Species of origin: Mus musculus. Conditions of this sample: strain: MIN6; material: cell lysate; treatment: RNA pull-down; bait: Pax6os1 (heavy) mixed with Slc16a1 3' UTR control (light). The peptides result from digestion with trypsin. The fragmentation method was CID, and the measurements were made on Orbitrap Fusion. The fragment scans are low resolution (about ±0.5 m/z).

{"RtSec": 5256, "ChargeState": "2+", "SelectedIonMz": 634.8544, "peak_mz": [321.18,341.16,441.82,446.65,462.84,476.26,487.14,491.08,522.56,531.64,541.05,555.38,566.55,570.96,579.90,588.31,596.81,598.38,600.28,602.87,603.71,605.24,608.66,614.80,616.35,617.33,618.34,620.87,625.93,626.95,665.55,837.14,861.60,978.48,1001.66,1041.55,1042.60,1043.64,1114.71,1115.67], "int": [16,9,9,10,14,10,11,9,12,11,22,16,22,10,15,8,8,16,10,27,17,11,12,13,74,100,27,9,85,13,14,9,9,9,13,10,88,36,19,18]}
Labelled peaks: 566.55 is y5 | 625.93 is prec-H2O++ | 665.55 is y6 | 1001.66 is b9 | 1042.60 is y9 | 1043.64 is y9 13C | 1114.71 is b10
Leading candidate: LIDDM[Oxidation]VAQVLK[Label:13C(6)15N(2)]
ID confidence: almost certain, 99%
Mods: oxidation on M5 and a heavy SILAC label on K11; Molecular formula: C49[13C]6H97N11[15N]2O18S; Calculated monoisotopic mass: 1267.6937 Da; Precursor mass error: +0.4 ppm; Matched intensity: 33%; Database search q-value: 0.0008; Order not shown by the fragments: D3-M5, A7-V9